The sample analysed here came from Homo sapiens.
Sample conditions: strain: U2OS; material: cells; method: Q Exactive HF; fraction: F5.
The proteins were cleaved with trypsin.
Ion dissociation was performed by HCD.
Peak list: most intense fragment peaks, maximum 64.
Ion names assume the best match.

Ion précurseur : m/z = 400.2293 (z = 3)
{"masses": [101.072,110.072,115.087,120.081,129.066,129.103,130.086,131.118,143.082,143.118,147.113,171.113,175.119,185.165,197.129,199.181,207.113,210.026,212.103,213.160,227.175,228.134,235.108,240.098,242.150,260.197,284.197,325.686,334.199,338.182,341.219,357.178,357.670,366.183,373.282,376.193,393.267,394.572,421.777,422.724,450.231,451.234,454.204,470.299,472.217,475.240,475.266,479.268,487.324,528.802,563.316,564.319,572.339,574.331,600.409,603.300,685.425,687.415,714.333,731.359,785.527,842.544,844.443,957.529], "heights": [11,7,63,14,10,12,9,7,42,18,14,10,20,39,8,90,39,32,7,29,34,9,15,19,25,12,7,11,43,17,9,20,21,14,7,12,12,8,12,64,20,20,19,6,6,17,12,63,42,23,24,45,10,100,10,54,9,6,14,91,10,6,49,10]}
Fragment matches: 175.119 -> y1 +R, 338.182 -> y2 +Y, 475.240 -> y3 +H, 603.300 -> y4 +Q, 731.359 -> y5 +Q, 366.183 -> y5(2+), 844.443 -> y6 +I, 422.724 -> y6(2+), 957.529 -> y7 +L, 479.268 -> y7(2+), 528.802 -> y8(2+) +V, 564.319 -> y9(2+) +A, 143.082 -> b2 +AA, 242.150 -> b3 +V, 714.333 -> y5-NH3, 357.670 -> y5-NH3(2+), 115.087 -> a2, 143.118 -> int. AV-CO, 171.113 -> int. AV, 185.165 -> int. VL-CO, 199.181 -> int. LI-CO, 213.160 -> int. VL, 227.175 -> int. LI, 284.197 -> int. AVL, 101.072 -> Q immonium, 110.072 -> H immonium
Interpretation: AAVLIQQHYR (confidence 99%)
Mods: none | Molecular formula: C54H87N17O14 | Calculated monoisotopic mass: 1197.6618 Da | Intensity explained: 58% | From protein: Calmodulin-binding transcription activator 2 (CAMTA2, O94983) | Precursor neutral mass: 1197.666 Da